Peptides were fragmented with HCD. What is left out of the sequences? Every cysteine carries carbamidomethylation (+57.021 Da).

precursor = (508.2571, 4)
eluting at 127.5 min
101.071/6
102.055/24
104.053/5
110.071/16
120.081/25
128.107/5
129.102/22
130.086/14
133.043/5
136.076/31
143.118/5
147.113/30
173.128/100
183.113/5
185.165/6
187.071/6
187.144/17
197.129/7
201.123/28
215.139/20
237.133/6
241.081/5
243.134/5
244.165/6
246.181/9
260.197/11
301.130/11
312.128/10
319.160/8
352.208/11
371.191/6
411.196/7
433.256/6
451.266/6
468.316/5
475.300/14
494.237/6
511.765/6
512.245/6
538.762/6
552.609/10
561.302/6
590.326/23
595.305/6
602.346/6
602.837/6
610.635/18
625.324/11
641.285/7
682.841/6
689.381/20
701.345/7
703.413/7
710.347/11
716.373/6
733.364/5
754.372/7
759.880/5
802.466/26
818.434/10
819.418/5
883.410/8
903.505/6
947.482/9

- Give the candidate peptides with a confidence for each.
  1) SLSSHVTELEEDLDTARK (prob. 99%)

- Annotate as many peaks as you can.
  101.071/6 ?
102.055/24 immonium E
104.053/5 ?
110.071/16 immonium H
120.081/25 ?
128.107/5 ?
129.102/22 y1-H2O
130.086/14 y1-NH3
133.043/5 ?
136.076/31 ?
143.118/5 ?
147.113/30 y1
173.128/100 a2
183.113/5 b2-H2O
185.165/6 ?
187.071/6 ?
187.144/17 ?
197.129/7 ?
201.123/28 b2
215.139/20 int(EL-CO)
237.133/6 int(HV)
241.081/5 ?
243.134/5 int(EL)
244.165/6 ?
246.181/9 ?
260.197/11 ?
301.130/11 ?
312.128/10 int(SSH)
319.160/8 ?
352.208/11 y6++
371.191/6 ?
411.196/7 int(SSHV)
433.256/6 ?
451.266/6 ?
468.316/5 ?
475.300/14 y4
494.237/6 b5-H2O
511.765/6 ?
512.245/6 b5
538.762/6 y9++
552.609/10 y14+++
561.302/6 ?
590.326/23 y5
595.305/6 y10++
602.346/6 ?
602.837/6 ?
610.635/18 y16+++
625.324/11 ?
641.285/7 ?
682.841/6 ?
689.381/20 ?
701.345/7 y12-H2O++
703.413/7 y6
710.347/11 y12++
716.373/6 ?
733.364/5 ?
754.372/7 ?
759.880/5 y13++
802.466/26 ?
818.434/10 y7
819.418/5 y14-H2O++
883.410/8 ?
903.505/6 ?
947.482/9 y8

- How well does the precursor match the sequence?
  Referenced to the computed m/z of 508.2564, the error is +1.4 ppm.

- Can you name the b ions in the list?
  b2 and b5.

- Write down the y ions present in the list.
  y1, y4, y5, y6, y7, y8, y9, y10, y12, y13, y14 and y16.